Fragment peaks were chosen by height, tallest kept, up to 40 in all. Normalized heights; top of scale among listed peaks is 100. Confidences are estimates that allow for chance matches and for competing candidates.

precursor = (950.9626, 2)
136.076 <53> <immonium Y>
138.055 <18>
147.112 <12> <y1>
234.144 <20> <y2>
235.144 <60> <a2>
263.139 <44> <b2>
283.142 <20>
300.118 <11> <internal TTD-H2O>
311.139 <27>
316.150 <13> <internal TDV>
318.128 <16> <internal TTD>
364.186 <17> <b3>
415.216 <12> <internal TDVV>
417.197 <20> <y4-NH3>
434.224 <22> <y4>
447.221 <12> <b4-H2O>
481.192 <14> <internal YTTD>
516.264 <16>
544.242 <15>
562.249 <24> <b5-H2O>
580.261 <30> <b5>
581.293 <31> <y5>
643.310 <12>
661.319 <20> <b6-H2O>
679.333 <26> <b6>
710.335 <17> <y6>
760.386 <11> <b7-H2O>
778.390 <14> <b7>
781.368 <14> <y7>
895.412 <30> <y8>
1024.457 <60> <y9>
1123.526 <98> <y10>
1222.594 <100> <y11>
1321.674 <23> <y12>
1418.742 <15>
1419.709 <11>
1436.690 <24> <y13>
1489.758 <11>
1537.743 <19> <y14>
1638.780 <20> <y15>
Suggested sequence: VYTTDVVVENAEFAESK
Match confidence: very strong
Chemical formula: C84H129N19O31
Monoisotopic mass: 1899.9102 Da
Matched intensity: 86%
Bond coverage: 14 of 16
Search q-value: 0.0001
Neutral mass: 1899.911 Da
Residues the ladder does not order: V1-Y2, A14-E15

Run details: Protease: trypsin.